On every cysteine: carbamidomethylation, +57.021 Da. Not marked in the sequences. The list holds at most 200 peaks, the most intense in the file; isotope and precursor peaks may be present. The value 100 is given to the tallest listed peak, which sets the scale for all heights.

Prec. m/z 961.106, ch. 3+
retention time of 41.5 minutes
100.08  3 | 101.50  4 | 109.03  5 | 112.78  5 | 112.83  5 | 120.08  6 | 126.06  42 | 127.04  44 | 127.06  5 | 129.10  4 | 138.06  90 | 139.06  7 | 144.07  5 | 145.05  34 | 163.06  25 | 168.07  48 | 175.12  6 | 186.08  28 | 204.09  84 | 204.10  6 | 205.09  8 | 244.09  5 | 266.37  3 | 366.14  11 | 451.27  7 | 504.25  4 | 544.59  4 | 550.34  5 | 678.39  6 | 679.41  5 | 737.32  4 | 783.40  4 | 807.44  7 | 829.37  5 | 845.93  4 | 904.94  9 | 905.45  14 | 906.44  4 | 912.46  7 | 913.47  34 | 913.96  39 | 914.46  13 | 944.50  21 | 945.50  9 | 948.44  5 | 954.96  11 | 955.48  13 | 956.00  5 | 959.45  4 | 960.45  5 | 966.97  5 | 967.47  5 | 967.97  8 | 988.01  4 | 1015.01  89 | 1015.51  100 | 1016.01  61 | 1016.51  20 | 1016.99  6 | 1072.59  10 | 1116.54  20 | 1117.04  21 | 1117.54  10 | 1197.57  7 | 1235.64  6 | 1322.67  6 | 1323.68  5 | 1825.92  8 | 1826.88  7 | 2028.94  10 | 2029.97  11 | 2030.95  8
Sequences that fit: {"FLN[Glycan:HexNAc2Hex4]ESYKHEQVYIR at M+1": "90%"}
PTMs: an N-glycan of composition HexNAc2Hex4 on N3 | Chemical formula: C124H190N24O54 | Calculated mass: 2879.2859 Da | Cleavages seen: 10 of 13 | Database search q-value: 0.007 | Protein match: Prostatic acid phosphatase (ACP3, P15309)
Fragment assignments: 120.08 immonium F, 138.06 HexNAc fragment, 139.06 HexNAc fragment isotope, 144.07 HexNAc fragment, 168.07 HexNAc-2H2O, 175.12 y1+, 186.08 HexNAc-H2O, 204.09 HexNAc, 205.09 HexNAc isotope, 244.09 internal NE, 366.14 HexHexNAc, 451.27 y3+, 504.25 b4+, 550.34 y4+, 678.39 y5+, 737.32 b6-NH3+, 783.40 y12++, 807.44 y6+, 913.47 Y0++, 913.96 Y0++ isotope, 914.46 Y0++ 2nd isotope, 944.50 y7+, 945.50 y7+ isotope, 1015.01 Y1++, 1015.51 Y1++ isotope, 1016.01 Y1++ 2nd isotope, 1016.51 Y1++ 3rd isotope, 1072.59 y8+, 1116.54 Y2++, 1117.04 Y2++ isotope, 1117.54 Y2++ 2nd isotope, 1197.57 Y3++, 1235.64 y9+, 1322.67 y10+, 1323.68 y10+ isotope, 1825.92 Y0+

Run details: The sample originates from Homo sapiens. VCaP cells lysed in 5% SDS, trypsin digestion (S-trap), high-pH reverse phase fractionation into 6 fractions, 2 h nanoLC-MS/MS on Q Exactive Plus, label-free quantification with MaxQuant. Sample details: strain: VCaP; material: prostate cancer cell line. The peptides come from proteins digested with trypsin. The fragmentation method was HCD, and the measurements were made on Q Exactive Plus.